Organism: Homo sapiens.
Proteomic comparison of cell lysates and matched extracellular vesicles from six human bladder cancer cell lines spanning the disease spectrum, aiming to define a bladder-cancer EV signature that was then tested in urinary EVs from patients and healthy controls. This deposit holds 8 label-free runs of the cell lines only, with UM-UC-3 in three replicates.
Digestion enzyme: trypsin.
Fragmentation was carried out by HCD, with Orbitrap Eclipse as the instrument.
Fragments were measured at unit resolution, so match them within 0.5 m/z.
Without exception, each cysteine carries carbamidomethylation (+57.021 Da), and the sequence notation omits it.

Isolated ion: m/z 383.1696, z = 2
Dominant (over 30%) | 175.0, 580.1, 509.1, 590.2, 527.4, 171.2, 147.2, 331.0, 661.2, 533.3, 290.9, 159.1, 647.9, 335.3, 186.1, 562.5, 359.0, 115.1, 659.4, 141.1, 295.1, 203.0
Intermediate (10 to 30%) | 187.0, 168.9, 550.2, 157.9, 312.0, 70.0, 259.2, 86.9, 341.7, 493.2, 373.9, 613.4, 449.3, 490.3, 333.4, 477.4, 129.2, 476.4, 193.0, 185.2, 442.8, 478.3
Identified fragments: 175.0 -> y(1) +R, 333.4 -> y(3) +GT, 493.2 -> y(4) +C, 580.1 -> y(5) +S, 290.9 -> y(5)++, 186.1 -> b(2) +NA, 259.2 -> y(2)-NH3, 168.9 -> b(2)-NH3, 86.9 -> a(1), 157.9 -> a(2) or y(1)-NH3, 373.9 -> precursor-H2O++
Proposed peptide: NASCGTR
Conf.: 98%
Alternatives: none
Modifications: only the fixed ones
Monoisotopic mass: 764.3235 Da
Explained intensity: 29%
Cleavages seen: 4 of 6
Source protein: Protein transport protein Sec61 subunit beta (SEC61B, P60468)
Location: 36-42
Measured neutral mass: 764.325 Da
Order not shown by the fragments: N1-A2, G5-T6